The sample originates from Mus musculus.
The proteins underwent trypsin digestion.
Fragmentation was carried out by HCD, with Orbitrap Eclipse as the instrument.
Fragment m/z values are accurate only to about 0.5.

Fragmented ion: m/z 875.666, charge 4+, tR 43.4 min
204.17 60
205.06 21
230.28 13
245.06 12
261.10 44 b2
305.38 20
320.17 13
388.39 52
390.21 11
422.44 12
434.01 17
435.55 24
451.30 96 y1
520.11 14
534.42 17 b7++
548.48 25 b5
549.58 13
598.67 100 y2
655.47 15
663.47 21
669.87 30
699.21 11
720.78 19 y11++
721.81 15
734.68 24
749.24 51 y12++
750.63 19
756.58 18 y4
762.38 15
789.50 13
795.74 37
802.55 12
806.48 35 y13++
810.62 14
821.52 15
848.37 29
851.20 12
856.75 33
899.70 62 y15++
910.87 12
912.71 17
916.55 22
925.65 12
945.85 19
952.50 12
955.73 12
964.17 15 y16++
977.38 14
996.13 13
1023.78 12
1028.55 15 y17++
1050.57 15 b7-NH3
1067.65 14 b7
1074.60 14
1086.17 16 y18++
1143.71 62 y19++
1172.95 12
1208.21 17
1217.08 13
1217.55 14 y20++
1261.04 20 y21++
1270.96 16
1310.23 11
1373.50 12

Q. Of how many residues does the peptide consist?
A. 27 residues in total.

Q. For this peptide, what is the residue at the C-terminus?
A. Lysine [K].

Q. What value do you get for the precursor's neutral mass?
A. 3498.635 Da, from (m/z − 1.00728) × 4.

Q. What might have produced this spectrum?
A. [+42.0106]-AM[+15.9949]GDDK[+304.2071]SFDDEESVDGNRPSSAASAFK[+304.2071]
How sure: 0.99
Not ruled out: none in contention

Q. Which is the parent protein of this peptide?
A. Isoform 3 of CLIP-associating protein 2 (Clasp2, Q8BRT1-6), residues 2 to 28.

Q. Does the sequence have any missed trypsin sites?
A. 1 in total, after K6.

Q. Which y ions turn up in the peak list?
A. y1, y2, y4, y11, y12, y13, y15, y16, y17, y18, y19, y20 and y21.